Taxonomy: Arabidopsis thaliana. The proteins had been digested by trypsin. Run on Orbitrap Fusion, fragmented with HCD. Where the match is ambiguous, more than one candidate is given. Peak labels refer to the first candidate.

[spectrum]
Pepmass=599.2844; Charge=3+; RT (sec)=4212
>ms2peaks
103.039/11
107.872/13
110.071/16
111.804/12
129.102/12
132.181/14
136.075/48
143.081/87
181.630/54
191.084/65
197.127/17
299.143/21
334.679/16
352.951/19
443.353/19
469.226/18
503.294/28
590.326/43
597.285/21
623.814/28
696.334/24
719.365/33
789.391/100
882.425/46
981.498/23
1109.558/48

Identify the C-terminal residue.
R, arginine.

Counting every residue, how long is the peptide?
It contains 16 residues.

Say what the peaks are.
503.294 is y5 | 590.326 is y6 +S | 719.365 is y7 +E | 882.425 is y8 +Y | 981.498 is y9 +V | 1109.558 is y10 +Q | 623.814 is y11++ +H | 789.391 is y14++ +PSF | 191.084 is a2 | 110.071 is immonium H | 136.075 is immonium Y

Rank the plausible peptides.
SMPSFHQVYESGLGTR (confident, 99%)

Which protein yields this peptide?
Translation initiation factor eIF2B subunit gamma (At5g19485, Q1G3F7), residues 284 to 299; the same sequence is also encoded elsewhere (other genes: 2).

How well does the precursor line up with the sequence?
The theoretical value, m/z 599.2859, yields a relative error of -2.5 ppm.

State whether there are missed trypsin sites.
The peptide contains none.

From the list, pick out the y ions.
y5, y6, y7, y8, y9, y10, y11 and y14.